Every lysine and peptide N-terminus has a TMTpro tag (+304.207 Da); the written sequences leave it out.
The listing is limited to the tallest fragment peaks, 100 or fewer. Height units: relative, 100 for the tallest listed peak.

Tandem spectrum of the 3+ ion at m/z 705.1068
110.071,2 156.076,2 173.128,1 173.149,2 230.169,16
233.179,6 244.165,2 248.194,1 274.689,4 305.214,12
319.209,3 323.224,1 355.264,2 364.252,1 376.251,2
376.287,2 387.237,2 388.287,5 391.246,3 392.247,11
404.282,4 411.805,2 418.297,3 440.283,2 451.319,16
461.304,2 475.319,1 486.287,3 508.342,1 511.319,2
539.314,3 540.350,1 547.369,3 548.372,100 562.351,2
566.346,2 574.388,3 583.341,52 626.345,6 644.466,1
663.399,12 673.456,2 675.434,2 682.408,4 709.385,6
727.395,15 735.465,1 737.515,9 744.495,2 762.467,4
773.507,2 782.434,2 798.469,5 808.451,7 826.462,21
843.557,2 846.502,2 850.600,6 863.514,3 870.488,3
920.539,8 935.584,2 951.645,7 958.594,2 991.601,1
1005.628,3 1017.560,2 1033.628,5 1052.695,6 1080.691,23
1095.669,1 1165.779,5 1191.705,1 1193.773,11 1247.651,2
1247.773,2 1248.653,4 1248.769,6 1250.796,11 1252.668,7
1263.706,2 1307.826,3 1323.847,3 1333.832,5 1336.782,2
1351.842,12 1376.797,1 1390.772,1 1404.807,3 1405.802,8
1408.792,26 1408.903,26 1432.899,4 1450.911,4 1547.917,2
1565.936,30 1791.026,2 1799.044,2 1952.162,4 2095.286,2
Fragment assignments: y2 (548.37), b9 (1565.94), b4 (1080.69), y1 (451.32), intact tag (305.21), b7 (1351.84), y3 (663.40), b5 (1193.77), b6 (1250.80), b1 (737.52), y6 (920.54), b3 (951.65), b2 (850.60), a4 (1052.70), a5 (1165.78), b7-H2O (1333.83), y7 (1033.63), y2(2+) (274.69), y4 (762.47), b8 (1450.91), b8-H2O (1432.90), a7 (1323.85), y5 (863.51), b9-H2O (1547.92), y9 (1263.71), y10 (1376.80)
Best match: KLTELGTVDPK
P(correct): 99%
PTMs: only the fixed ones; Monoisotopic mass: 2112.2976 Da; Explained intensity: 47%; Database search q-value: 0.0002; Protein: Ras GTPase-activating-like protein IQGAP1 (Iqgap1, Q9JKF1); Location: 1465-1475; Measured neutral mass: 2112.299 Da

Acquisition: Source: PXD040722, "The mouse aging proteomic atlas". The sample was prepared from Mus musculus. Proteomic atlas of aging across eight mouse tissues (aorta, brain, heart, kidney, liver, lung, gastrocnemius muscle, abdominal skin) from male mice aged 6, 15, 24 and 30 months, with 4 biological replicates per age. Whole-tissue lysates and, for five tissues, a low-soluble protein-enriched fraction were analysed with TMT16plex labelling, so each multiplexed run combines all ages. Experimental condition: strain: C57BL/6J; genotype: wild type; mixed in run: ages 6, 15, 24 and 30 months. Protein cleavage by trypsin. Mass spectrometer: Orbitrap Fusion Lumos.